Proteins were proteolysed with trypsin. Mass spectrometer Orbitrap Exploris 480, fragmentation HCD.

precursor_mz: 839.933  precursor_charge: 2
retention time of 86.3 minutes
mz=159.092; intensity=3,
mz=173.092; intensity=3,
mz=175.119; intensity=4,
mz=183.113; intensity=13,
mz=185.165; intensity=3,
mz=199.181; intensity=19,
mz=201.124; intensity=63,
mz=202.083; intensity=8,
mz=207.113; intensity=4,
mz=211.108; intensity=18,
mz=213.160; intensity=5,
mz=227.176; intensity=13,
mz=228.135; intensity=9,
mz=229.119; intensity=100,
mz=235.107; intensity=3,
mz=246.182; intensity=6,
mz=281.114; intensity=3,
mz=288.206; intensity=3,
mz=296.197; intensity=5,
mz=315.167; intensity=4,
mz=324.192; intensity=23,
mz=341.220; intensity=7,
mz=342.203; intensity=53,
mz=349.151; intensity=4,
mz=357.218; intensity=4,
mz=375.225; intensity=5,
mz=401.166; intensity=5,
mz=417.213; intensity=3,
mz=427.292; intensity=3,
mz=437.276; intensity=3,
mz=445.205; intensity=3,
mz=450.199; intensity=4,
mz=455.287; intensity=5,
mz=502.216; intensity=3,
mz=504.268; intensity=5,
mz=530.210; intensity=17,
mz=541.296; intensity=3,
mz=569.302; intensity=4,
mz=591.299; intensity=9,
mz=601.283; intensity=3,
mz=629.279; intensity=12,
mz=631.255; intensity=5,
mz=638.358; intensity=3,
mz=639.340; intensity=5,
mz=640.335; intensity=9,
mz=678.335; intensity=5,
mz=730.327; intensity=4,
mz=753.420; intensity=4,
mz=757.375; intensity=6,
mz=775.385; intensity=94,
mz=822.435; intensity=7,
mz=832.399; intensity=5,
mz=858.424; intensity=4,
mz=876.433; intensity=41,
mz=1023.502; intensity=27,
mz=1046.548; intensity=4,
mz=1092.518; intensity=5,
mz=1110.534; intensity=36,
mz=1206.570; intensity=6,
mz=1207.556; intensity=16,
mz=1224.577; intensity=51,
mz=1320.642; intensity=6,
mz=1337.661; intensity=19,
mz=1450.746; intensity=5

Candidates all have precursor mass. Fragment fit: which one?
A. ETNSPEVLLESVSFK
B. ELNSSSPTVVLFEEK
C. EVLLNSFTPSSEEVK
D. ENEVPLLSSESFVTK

C, namely EVLLNSFTPSSEEVK. Counting the matched b and y ions gives 0 for A, 0 for B, 15 for C and 0 for D.

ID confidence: 0.99
Peak annotations:
mz,ion
185.17,int(VL-CO)
199.18,int(LL-CO)
201.12,a2
202.08,int(NS)
207.11,int(SF-CO)
211.11,b2-H2O
213.16,int(VL)
227.18,int(LL)
228.14,int(LN)
229.12,b2
235.11,int(SF)
246.18,y2
315.17,int(LNS)
324.19,b3-H2O
341.22,int(LLN)
342.20,b3
349.15,int(NSF)
357.22,y3-H2O
375.23,y3
401.17,int(PSSE)
427.29,a4
437.28,b4-H2O
450.20,int(NSFT)
455.29,b4
504.27,y4
530.21,int(PSSEE)
591.30,y5
629.28,int(PSSEEV)
638.36,b6-H2O
639.34,b6-NH3
678.34,y6
757.38,y7-H2O
775.39,y7
858.42,y8-H2O
876.43,y8
1023.50,y9
1092.52,y10-H2O
1110.53,y10
1206.57,y11-H2O
1207.56,y11-NH3
1224.58,y11
1320.64,y12-NH3
1337.66,y12
1450.75,y13